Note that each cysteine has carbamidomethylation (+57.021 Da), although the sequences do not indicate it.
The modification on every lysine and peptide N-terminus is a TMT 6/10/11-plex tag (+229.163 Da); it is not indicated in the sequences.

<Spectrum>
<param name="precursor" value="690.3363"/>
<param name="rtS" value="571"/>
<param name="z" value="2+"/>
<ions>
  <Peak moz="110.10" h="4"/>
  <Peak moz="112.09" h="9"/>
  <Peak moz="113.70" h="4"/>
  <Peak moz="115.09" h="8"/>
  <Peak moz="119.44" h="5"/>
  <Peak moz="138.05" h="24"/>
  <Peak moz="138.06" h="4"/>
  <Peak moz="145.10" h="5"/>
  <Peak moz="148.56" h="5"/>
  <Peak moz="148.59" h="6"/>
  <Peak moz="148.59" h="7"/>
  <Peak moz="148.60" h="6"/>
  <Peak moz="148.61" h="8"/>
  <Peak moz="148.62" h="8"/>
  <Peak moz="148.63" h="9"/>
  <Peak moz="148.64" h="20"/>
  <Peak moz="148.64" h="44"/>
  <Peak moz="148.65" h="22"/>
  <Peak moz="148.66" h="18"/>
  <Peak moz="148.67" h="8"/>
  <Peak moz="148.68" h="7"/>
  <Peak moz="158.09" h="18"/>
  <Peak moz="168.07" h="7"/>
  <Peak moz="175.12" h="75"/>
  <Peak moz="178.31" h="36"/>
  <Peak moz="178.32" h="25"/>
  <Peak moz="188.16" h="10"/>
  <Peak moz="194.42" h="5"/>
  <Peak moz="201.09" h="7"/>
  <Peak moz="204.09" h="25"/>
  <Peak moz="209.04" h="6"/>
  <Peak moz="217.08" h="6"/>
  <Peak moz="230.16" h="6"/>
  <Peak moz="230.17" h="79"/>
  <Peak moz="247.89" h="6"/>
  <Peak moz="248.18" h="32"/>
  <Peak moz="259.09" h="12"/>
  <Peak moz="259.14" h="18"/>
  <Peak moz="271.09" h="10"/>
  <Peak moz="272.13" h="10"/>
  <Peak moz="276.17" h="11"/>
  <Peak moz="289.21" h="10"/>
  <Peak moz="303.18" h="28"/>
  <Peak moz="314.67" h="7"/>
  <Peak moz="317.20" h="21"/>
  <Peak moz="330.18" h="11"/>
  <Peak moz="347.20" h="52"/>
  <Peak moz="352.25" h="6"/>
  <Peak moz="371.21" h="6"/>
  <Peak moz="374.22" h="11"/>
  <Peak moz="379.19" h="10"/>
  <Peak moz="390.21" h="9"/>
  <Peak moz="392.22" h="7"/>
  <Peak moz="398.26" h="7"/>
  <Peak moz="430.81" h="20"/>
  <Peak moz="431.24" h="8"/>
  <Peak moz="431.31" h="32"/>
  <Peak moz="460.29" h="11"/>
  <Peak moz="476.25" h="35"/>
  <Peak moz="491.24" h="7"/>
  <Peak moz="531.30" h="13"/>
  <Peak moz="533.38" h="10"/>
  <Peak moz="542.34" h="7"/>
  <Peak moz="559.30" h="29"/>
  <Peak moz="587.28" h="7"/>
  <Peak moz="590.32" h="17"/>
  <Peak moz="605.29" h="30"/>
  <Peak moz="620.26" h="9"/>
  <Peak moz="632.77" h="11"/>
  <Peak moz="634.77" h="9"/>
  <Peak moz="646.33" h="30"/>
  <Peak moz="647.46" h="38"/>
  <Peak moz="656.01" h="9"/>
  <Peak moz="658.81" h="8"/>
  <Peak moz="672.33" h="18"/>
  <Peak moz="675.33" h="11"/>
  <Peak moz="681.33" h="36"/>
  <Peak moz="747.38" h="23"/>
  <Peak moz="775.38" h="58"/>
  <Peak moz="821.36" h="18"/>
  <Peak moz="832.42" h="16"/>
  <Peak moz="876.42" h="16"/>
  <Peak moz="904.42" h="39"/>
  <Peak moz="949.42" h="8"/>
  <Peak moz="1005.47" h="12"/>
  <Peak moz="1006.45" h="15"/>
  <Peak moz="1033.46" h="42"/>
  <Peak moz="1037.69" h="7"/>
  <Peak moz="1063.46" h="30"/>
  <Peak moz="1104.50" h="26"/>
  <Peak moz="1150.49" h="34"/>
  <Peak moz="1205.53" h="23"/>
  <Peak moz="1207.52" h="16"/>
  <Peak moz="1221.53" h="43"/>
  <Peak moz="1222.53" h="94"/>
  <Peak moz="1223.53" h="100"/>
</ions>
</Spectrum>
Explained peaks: {"175.12": "y1", "276.17": "y2", "347.20": "y3", "476.25": "y4", "605.29": "y5", "821.36": "y7", "949.42": "y8", "1006.45": "y9", "1063.46": "y10", "317.20": "b1", "374.22": "b2", "431.24": "b3", "559.30": "b4", "646.33": "b5", "775.38": "b6", "904.42": "b7", "1033.46": "b8", "1104.50": "b9", "158.09": "y1-NH3", "259.14": "y2-NH3", "330.18": "y3-NH3", "587.28": "y5-H2O", "289.21": "a1", "531.30": "a4", "747.38": "a6", "876.42": "a7", "1005.47": "a8", "681.33": "precursor-H2O^2", "112.09": "Imm-R-NH3", "230.17": "tag ion"}
Possible sequences: {"SGGQSEEEATR": "very high"}
Formula: C51[13C]4H91N16[15N]O24
Theoretical neutral mass: 1378.6527 Da
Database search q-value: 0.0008
Observed mass: 1378.658 Da
Peptide ends: one end was not made by the enzyme
Residues the ladder does not order: none

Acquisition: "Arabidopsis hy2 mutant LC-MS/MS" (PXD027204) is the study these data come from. In terms of species, the sample is from Arabidopsis thaliana. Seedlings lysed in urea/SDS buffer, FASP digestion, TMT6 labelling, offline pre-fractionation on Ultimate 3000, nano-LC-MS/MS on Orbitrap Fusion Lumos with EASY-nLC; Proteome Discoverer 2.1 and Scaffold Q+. Recorded for this sample: strain: Col-4; material: seedlings; genotype: wild type; medium: half-strength Murashige and Skoog, 1% sucrose, agar; fraction: 5. Cleaved with trypsin. Peptides were fragmented with HCD and the spectra were recorded on Orbitrap Fusion Lumos.